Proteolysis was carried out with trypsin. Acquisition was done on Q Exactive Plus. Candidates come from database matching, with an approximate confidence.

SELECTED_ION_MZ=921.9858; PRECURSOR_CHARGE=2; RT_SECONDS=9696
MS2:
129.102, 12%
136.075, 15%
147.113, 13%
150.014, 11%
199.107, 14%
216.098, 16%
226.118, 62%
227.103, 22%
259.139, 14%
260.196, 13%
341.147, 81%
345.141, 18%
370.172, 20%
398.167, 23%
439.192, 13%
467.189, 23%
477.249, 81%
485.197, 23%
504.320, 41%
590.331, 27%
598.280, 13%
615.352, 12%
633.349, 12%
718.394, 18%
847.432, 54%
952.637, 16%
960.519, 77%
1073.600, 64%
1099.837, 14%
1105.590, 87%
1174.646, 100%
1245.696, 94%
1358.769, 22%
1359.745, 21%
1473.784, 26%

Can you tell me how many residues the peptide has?
17 amino acid residues.

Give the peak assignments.
y1 = 147.113; y2 = 260.196; y4 = 477.249; y5 = 590.331; y6 = 718.394; y7 = 847.432; y8 = 960.519; y9 = 1073.600; y10 = 1174.646; y11 = 1245.696; y12 = 1358.769; y13 = 1473.784; b4 = 370.172; b5 = 485.197; b6 = 598.280; y1-H2O = 129.102; b5-H2O = 467.189; int(PQ) = 226.118; int(PQD) = 341.147; int(GPQD) = 398.167

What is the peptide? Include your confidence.
SGPQDLATLLEQIGC[+57.0215]LK 0.99

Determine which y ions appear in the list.
y1, y2, y4, y5, y6, y7, y8, y9, y10, y11, y12 and y13.

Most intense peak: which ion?
That's y10 at m/z 1174.646, in other words the last 10 residues (TLLEQIGCLK), charge 1+.

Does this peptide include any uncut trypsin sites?
Missed cleavages: none.